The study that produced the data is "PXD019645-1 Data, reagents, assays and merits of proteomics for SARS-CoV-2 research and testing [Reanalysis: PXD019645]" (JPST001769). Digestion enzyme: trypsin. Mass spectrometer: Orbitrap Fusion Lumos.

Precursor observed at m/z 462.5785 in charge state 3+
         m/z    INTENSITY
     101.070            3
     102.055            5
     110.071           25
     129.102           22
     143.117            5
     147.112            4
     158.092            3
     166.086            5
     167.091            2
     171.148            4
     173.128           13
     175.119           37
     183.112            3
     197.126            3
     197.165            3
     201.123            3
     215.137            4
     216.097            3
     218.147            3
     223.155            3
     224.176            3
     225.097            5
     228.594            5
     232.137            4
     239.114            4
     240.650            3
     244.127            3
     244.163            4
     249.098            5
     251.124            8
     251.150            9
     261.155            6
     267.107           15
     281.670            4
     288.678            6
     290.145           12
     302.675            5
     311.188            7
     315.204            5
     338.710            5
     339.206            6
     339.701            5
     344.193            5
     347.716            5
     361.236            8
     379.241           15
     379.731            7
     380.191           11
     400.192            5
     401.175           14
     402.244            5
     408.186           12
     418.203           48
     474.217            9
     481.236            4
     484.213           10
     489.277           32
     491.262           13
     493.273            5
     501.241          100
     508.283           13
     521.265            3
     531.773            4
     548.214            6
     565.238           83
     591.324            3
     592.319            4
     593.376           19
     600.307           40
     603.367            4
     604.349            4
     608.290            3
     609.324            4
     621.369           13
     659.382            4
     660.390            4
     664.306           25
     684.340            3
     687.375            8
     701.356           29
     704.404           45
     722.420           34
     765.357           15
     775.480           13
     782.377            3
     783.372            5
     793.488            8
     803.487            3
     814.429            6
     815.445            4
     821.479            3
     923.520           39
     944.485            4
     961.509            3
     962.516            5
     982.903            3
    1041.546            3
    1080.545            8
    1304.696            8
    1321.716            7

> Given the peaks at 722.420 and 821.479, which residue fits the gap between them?
gap=99.059; residue=valine (V); residue mass=99.068

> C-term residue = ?
The residue is arginine (R).

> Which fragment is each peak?
101.070 imm Q, 102.055 imm E, 110.071 imm H, 158.092 y1-NH3, 173.128 int. TV-CO, 175.119 y1, 183.112 int. TV-H2O, 197.126 int. LT-H2O, 201.123 int. TV, 215.137 int. LT, 223.155 int. LH-CO, 224.176 b2-H2O, 239.114 int. HE-CO, 249.098 int. HE-H2O, 251.150 int. LH, 267.107 int. HE, 290.145 y2, 302.675 b5-NH3 2+, 311.188 b5 2+, 361.236 b3-H2O, 379.241 b3, 380.191 int. LHE, 400.192 y3-H2O, 401.175 y3-NH3, 402.244 b7-H2O 2+, 418.203 y3, 481.236 int. HELT, 491.262 b4-NH3, 493.273 int. LHEL, 501.241 y4-CH4SO, 508.283 b4, 548.214 y4-NH3, 565.238 y4, 593.376 a5, 600.307 y5-CH4SO, 604.349 b5-NH3, 621.369 b5, 664.306 y5, 701.356 y6-CH4SO, 704.404 b6-H2O, 722.420 b6, 765.357 y6, 793.488 a7, 821.479 b7, 1080.545 y9-CH4SO

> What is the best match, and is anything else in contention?
1) KLHELTVM(ox)QDR, probability 0.99

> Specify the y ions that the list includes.
y1, y2, y3, y4, y5 and y6.

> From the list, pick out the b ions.
b3, b4, b5, b6 and b7.

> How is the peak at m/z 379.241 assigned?
The annotation at m/z 379.241 is b3, which stands for the first 3 residues (KLH), charge 1+.

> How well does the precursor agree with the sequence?
The error is +0.3 ppm relative to the theoretical m/z of 462.5784.